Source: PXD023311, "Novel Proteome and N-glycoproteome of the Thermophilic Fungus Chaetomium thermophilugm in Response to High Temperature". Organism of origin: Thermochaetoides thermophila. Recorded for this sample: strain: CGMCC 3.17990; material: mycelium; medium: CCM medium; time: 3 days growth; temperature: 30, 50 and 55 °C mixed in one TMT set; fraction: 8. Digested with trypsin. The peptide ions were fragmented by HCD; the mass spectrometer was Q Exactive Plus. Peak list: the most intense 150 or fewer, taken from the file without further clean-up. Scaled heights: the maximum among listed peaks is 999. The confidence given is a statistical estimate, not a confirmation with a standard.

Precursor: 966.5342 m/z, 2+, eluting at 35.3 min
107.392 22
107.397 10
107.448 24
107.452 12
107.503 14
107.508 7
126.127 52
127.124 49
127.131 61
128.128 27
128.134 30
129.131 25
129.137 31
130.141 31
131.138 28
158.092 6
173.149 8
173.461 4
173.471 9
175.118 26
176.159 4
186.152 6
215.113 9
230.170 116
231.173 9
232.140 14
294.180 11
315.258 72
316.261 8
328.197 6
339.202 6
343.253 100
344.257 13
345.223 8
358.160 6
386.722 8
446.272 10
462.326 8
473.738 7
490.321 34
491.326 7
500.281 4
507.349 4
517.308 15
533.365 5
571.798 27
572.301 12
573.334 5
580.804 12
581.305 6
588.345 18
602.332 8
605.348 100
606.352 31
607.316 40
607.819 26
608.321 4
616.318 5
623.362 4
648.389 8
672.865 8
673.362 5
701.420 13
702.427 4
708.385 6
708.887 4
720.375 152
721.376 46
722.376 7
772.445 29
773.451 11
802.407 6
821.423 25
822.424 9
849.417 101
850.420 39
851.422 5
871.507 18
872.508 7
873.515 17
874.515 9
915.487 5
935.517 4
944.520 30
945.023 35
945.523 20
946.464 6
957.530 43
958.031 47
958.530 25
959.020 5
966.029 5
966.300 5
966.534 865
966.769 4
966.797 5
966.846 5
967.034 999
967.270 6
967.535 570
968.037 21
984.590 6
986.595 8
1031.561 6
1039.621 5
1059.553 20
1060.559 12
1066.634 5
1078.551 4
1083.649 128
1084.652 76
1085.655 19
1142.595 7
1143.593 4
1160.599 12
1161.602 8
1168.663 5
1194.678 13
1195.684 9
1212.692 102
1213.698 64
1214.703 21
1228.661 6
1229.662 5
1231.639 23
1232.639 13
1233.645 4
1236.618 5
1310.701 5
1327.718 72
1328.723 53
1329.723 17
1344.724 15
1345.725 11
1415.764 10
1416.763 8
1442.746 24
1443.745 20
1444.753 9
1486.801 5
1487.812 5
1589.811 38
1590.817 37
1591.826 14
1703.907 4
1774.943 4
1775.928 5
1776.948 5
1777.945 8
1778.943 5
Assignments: 175.118 = y1 | 232.140 = y2 | 345.223 = y3 | 446.272 = y4 | 517.308 = y5 | 588.345 = y6 | 873.515 = y9 | 986.595 = y10 | 1083.649 = y11 | 1212.692 = y12 | 1327.718 = y13 | 1442.746 = y14 | 1589.811 = y15 | 343.253 = b1 | 490.321 = b2 | 605.348 = b3 | 720.375 = b4 | 849.417 = b5 | 946.464 = b6 | 1059.553 = b7 | 1160.599 = b8 | 1231.639 = b9 | 1344.724 = b10 | 1415.764 = b11 | 1486.801 = b12 | 158.092 = y1-NH3 | 215.113 = y2-NH3 | 328.197 = y3-NH3 | 500.281 = y5-NH3 | 1194.678 = y12-H2O | 1310.701 = y13-NH3 | 1142.595 = b8-H2O | 315.258 = a1 | 462.326 = a2 | 821.423 = a5 | 1031.561 = a7 | 957.530 = precursor-H2O²⁺ | 966.534 = precursor²⁺ | 230.170 = intact tag | 126.127 = reporter ion | 127.124 = reporter ion | 127.131 = reporter ion | 128.128 = reporter ion | 128.134 = reporter ion | 129.131 = reporter ion | 129.137 = reporter ion | 130.141 = reporter ion | 131.138 = reporter ion | 231.173 = intact tag+i | 316.261 = a1+i | 344.257 = b1+i | 491.326 = b2+i | 606.352 = b3+i | 721.376 = b4+i | 722.376 = b4+2i | 822.424 = a5+i | 850.420 = b5+i | 851.422 = b5+2i | 874.515 = y9+i | 958.031 = precursor-H2O²⁺+i | 958.530 = precursor-H2O²⁺+2i | 1060.559 = b7+i | 1084.652 = y11+i | 1085.655 = y11+2i | 1143.593 = b8-H2O+i | 1161.602 = b8+i | 1195.684 = y12-H2O+i | 1213.698 = y12+i | 1214.703 = y12+2i | 1232.639 = b9+i | 1233.645 = b9+2i | 1328.723 = y13+i | 1329.723 = y13+2i | 1345.725 = b10+i | 1416.763 = b11+i | 1443.745 = y14+i | 1444.753 = y14+2i | 1487.812 = b12+i | 1590.817 = y15+i | 1591.826 = y15+2i
Plausible peptides:
  (tmt)-IFDDEPLTALAATIGR: near certain, 99%
Mods: a TMT 6/10/11-plex tag on the N-terminus | Chemical formula: C84[13C]4H143N20[15N]O27 | Precursor error: -1.5 ppm | Intensity explained: 59% | Source protein: V-type proton ATPase subunit C (CTHT_0059350, G0SEQ7) | Organism: Chaetomium thermophilum | Measured neutral mass: 1931.054 Da | Order taken from the database: none